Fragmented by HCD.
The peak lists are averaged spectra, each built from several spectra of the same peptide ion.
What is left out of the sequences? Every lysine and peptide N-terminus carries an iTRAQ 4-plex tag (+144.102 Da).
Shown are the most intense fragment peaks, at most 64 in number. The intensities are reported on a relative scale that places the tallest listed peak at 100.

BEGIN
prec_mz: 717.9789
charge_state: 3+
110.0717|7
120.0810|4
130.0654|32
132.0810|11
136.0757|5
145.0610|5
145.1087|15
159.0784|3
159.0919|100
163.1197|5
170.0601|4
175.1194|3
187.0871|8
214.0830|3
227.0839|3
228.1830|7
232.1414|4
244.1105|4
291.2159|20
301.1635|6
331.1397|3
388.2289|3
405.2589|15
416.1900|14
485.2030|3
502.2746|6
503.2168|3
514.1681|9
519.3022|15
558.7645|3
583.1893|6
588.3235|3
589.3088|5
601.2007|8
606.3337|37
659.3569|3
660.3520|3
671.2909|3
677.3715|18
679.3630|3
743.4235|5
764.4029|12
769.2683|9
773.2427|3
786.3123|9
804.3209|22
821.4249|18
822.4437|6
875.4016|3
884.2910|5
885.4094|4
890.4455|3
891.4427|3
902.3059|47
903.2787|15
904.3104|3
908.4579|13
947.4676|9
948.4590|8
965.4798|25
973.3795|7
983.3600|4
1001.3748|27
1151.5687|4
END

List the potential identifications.
1. SS[+79.9663]DSWDVWGSGSASNNK | 95%

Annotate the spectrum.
{"y1 +K": 291.2159, "y2 +N": 405.2589, "y3 +N": 519.3022, "y4 +S": 606.3337, "y5 +A": 677.3715, "y6 +S": 764.4029, "y7 +G": 821.4249, "y8 +S": 908.4579, "y9 +G": 965.4798, "y10 +W": 1151.5687, "b1 +S": 232.1414, "b3 +S[+79.9663]D": 514.1681, "b4 +S": 601.2007, "b6 +WD": 902.3059, "b7 +V": 1001.3748, "y2-NH3": 388.2289, "y3-NH3": 502.2746, "y4-H2O": 588.3235, "y4-NH3": 589.3088, "y5-H2O": 659.3569, "y8-H2O": 890.4455, "y9-H2O": 947.4676, "y9-NH3": 948.4590, "b2-H3PO4": 301.1635, "b3-H3PO4": 416.1900, "b4-H2O": 583.1893, "b5-H2O": 769.2683, "b6-H2O": 884.2910, "b7-H2O": 983.3600, "a7": 973.3795, "int. GS": 145.0610, "int. SA": 159.0784, "int. WG": 244.1105, "int. WGS": 331.1397, "W immonium": 159.0919, "cleaved tag": 145.1087}

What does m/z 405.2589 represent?
m/z 405.2589 = y2; the last 2 residues (NK), charge 1+.

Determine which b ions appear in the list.
b1, b3, b4, b6 and b7.